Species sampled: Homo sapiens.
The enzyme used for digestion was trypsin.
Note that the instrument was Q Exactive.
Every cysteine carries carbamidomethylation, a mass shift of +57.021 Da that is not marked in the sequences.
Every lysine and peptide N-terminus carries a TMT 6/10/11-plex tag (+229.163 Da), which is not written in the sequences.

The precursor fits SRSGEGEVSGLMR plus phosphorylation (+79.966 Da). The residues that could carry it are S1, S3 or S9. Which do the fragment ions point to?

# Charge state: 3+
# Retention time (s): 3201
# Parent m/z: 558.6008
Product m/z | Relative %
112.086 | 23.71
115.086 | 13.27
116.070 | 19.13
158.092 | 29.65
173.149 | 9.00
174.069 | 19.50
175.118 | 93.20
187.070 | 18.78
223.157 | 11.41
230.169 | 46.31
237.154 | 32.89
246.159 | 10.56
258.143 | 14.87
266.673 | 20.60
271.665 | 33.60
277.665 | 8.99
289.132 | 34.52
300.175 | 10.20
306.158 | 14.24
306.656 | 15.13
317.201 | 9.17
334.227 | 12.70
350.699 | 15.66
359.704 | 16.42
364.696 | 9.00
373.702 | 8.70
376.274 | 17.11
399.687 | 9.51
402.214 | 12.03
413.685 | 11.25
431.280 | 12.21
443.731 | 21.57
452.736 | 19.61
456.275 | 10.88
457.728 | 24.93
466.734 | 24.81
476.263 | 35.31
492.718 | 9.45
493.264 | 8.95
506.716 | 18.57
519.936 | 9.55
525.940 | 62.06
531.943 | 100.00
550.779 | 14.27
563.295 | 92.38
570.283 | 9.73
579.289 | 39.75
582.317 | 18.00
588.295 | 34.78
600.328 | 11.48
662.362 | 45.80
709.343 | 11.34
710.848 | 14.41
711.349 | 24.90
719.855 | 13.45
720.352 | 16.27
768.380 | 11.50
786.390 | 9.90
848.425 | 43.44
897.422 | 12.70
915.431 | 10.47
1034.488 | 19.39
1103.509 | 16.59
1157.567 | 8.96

Compatible with b2++ at 237.154 and b1+ at 317.201: S3. Not compatible: S1. Evidence: y5+ at 563.295, y6+ at 662.362 and y8+ at 848.425. Fits S3. Does not fit S9. Site assignment: S3 (SRS[Phospho]GEGEVSGLMR).

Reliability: 99%
Annotated peaks: 175.118: y1+ | 306.158: y2+ | 476.263: y4+ | 563.295: y5+ | 662.362: y6+ | 848.425: y8+ | 1034.488: y10+ | 317.201: b1+ | 237.154: b2++ | 413.685: b5++ | 506.716: b7++ | 158.092: y1-NH3+ | 289.132: y2-NH3+ | 402.214: y3-NH3+ | 1103.509: y11-H3PO4+ | 456.275: b2-NH3+ | 271.665: b3-H3PO4++ | 300.175: b4-H3PO4++ | 364.696: b5-H3PO4++ | 457.728: b7-H3PO4++ | 550.779: b9-H3PO4++ | 1157.567: b10-H3PO4+ | 579.289: b10-H3PO4++ | 525.940: p-H3PO4+++ | 187.070: int. GE | 258.143: int. SGL | 112.086: R-NH3 immonium | 230.169: tag ion